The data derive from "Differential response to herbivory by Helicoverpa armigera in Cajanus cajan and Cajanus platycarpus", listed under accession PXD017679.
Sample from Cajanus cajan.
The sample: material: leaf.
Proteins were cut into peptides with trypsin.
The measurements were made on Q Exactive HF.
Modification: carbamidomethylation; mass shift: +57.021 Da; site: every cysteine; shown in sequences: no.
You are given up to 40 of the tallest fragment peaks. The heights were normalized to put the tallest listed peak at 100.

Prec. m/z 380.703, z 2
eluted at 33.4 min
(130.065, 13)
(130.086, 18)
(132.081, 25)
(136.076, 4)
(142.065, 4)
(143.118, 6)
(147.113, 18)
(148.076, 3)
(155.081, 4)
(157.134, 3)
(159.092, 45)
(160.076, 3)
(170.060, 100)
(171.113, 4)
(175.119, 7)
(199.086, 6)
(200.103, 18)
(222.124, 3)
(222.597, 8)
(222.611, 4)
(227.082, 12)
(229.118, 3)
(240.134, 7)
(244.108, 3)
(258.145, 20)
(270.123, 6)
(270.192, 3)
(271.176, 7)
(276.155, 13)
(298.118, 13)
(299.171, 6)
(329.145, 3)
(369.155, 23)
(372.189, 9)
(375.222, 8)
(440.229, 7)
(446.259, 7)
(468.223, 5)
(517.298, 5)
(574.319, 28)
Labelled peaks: y1 = 147.113, y2 = 276.155, y3 = 375.222, y4 = 446.259, y5 = 517.298, y6 = 574.319, b2 = 244.108, y1-17 = 130.086, y2-18 = 258.145, precursor-17(2+) = 372.189, internal-GAA = 200.103, internal-GAAV = 299.171, immonium W = 159.092
ID: WGAAVEK
Assignment confidence: confident
Modifications: none
Explained intensity: 41%
Bonds covered: 6 of 6
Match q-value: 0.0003
Species: Cajanus cajan
Neutral mass: 759.391 Da
Order not fixed by the main ion series: none